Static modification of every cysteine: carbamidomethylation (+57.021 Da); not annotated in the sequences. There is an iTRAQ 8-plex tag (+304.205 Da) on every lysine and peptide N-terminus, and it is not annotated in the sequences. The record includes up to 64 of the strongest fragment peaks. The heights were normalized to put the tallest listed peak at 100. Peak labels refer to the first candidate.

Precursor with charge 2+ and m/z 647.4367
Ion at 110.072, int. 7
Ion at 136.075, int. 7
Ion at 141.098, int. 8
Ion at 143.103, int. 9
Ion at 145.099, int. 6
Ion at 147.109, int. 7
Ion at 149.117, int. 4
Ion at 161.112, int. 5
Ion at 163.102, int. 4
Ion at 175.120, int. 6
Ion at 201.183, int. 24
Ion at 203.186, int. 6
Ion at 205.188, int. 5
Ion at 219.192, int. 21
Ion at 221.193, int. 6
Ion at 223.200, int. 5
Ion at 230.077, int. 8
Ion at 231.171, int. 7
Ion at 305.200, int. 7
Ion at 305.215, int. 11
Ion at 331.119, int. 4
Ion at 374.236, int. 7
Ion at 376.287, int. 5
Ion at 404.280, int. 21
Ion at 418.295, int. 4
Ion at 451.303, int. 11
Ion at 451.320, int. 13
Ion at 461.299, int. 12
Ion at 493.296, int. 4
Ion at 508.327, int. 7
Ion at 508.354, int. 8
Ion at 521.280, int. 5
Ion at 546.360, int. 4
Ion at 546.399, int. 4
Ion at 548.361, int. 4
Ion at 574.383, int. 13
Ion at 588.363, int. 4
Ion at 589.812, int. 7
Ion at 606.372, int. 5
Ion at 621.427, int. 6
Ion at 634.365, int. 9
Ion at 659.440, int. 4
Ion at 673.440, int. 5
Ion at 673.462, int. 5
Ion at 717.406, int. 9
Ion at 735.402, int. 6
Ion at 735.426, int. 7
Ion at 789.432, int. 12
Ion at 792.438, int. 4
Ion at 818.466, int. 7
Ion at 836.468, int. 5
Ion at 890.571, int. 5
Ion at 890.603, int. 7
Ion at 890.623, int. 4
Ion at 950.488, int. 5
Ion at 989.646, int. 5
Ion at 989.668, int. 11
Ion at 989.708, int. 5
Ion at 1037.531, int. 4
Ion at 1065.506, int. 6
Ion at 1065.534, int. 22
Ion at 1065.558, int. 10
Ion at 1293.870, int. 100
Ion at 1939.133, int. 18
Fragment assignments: 305.215 whole tag; 376.287 a(1); 404.280 b(1); 451.320 y(1); 461.299 b(2); 546.399 a(3); 574.383 b(3); 621.427 y(3); 673.462 b(4); 890.603 y(6); 1293.870 precursor
Putative peptide: VGLVIGK, good, 85%
Modifications: only the fixed ones; Calculated monoisotopic mass: 1292.8641 Da; Share of listed intensity explained: 34%; Backbone bonds with an ion: 5 of 6; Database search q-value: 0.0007; Measured neutral mass: 1292.859 Da; Order not fixed by the main ion series: I5-G6

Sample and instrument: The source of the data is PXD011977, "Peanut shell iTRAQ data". The biological material was derived from Arachis hypogaea. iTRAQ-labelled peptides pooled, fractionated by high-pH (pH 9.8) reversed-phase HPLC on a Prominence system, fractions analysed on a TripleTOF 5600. Enzyme used for proteolysis: trypsin. The experiment used TripleTOF 5600 as its mass spectrometer.